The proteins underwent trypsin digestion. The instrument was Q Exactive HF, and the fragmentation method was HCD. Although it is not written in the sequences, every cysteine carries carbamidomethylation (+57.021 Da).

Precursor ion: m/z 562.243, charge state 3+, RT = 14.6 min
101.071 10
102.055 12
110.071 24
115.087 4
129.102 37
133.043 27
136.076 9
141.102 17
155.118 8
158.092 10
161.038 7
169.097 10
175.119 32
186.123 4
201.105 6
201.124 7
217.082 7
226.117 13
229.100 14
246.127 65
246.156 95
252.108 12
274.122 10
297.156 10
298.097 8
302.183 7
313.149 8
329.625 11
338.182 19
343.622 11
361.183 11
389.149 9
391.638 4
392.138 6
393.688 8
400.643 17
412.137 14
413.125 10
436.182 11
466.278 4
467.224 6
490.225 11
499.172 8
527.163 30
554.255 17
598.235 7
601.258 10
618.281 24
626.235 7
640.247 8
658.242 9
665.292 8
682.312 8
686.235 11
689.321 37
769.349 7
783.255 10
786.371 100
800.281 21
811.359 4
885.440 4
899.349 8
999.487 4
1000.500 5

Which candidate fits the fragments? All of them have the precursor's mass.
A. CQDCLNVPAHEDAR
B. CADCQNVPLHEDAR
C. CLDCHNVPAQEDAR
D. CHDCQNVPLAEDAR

Choice C, CLDCHNVPAQEDAR.

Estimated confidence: 99%
Peaks accounted for: 175.12 = y1; 246.16 = y2; 361.18 = y3; 490.23 = y4; 618.28 = y5; 689.32 = y6; 786.37 = y7; 393.69 = y7^2; 885.44 = y8; 999.49 = y9; 274.12 = b2; 389.15 = b3; 686.24 = b5; 343.62 = b5^2; 800.28 = b6; 400.64 = b6^2; 899.35 = b7; 158.09 = y1-NH3; 601.26 = y5-NH3; 769.35 = y7-NH3; 783.26 = b6-NH3; 391.64 = b6-H2O^2; 133.04 = a1; 246.13 = a2; 658.24 = a5; 141.10 = int. PA-CO; 169.10 = int. PA; 252.11 = int. HN; 297.16 = int. PAQ; 298.10 = int. CH; 412.14 = int. CHN; 413.13 = int. DCH; 527.16 = int. DCHN; 101.07 = Imm-Q; 102.06 = Imm-E; 110.07 = Imm-H
Apparently also in the isolation window: TKPQSISEEQSEYR, charge 3, m/z 561.27; its peaks: 338.18 = y2; 467.22 = y3; 554.26 = y4; 682.31 = y5; 811.36 = y6; 1000.50 = b9